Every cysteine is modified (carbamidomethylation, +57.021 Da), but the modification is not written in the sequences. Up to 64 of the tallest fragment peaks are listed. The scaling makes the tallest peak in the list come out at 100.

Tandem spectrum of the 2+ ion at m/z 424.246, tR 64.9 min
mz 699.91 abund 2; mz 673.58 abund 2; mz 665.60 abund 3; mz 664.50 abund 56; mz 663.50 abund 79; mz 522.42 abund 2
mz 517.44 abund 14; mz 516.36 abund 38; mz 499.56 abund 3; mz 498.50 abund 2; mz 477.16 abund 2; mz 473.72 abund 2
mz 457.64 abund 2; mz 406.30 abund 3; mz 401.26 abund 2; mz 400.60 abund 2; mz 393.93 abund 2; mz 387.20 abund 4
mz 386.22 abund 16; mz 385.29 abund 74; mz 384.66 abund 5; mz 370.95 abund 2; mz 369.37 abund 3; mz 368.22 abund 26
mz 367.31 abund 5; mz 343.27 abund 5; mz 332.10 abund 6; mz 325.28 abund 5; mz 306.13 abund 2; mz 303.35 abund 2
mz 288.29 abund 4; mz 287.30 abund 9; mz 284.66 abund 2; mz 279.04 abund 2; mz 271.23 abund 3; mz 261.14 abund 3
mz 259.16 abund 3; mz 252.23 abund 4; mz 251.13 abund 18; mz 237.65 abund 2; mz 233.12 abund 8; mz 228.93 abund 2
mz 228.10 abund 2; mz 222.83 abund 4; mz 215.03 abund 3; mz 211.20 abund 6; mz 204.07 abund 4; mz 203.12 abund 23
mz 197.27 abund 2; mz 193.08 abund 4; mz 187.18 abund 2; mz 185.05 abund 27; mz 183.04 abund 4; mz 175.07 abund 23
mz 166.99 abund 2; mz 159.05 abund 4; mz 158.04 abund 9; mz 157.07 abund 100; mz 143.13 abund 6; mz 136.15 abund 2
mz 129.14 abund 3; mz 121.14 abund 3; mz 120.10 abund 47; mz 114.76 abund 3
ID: ALFMPLR [secure]
Chemical formula: C40H66N10O8S
Calculated monoisotopic mass: 846.4786 Da
Protein: Glutamate--tRNA ligase 2 (gltX2, A9W982)
Protein's organism: Methylorubrum extorquens
Neutral mass: 846.477 Da
Annotated peaks: 157.07 = a2, 663.50 = y5, 385.29 = y3, 120.10 = Imm-F, 516.36 = y4, 185.05 = b2, 368.22 = y3-NH3, 175.07 = y1, 386.22 = y3 13C, 517.44 = y4 13C, 367.31 = y3-H2O, 271.23 = y2-NH3, 369.37 = y3-NH3 13C

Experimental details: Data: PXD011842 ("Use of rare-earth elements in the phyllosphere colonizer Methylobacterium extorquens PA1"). The sample originates from Methylorubrum extorquens PA1. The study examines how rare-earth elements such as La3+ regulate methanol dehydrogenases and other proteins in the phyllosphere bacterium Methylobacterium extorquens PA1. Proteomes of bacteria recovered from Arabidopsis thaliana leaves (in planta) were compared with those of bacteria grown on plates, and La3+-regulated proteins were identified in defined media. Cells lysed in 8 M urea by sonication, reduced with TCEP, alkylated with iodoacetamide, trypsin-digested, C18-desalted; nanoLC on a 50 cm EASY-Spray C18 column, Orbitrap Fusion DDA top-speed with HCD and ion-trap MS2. Sample details: strain: PA1; material: bacterial cells. Proteolysis was carried out with trypsin. Fragmentation: HCD; instrument: Orbitrap Fusion. Fragment masses are of low resolution, good to about 0.5 m/z.